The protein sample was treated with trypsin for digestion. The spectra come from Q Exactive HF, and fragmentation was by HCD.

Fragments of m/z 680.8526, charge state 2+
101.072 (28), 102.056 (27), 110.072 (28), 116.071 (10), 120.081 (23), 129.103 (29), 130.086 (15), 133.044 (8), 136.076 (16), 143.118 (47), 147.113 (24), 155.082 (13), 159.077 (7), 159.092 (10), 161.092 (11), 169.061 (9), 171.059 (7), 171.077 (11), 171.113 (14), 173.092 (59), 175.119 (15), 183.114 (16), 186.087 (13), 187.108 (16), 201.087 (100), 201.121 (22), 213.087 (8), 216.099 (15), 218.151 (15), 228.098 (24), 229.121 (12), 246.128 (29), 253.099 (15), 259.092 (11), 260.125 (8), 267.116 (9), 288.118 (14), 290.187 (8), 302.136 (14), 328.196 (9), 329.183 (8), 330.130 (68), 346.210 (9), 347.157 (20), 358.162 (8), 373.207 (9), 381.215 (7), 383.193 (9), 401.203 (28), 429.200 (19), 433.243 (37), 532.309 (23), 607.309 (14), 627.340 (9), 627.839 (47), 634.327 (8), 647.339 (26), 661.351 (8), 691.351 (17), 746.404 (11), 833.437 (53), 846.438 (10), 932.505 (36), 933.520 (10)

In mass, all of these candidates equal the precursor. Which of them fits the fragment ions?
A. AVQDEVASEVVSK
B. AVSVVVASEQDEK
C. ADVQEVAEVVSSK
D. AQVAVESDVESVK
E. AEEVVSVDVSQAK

Option: E; peptide: AEEVVSVDVSQAK. Count of matched b and y ions: 2 for A, 2 for B, 1 for C, 1 for D and 12 for E.

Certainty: confident, 99%
Explained peaks: 201.087: b_2, 330.130: b_3, 173.092: a_2, 833.437: y_8, 433.243: y_4, 932.505: y_9, 129.103: y_1-18, 101.072: Q immonium, 401.203: a_4, 102.056: E immonium, 647.339: y_6, 147.113: y_1, 532.309: y_5, 201.121: y_2-17, 429.200: b_4, 187.108: internal-VS, 218.151: y_2, 216.099: internal-SQ, 130.086: y_1-17, 302.136: a_3, 746.404: y_7, 259.092: internal-EE, 328.196: y_3-18, 346.210: y_3, 358.162: internal-EEV, 329.183: y_3-17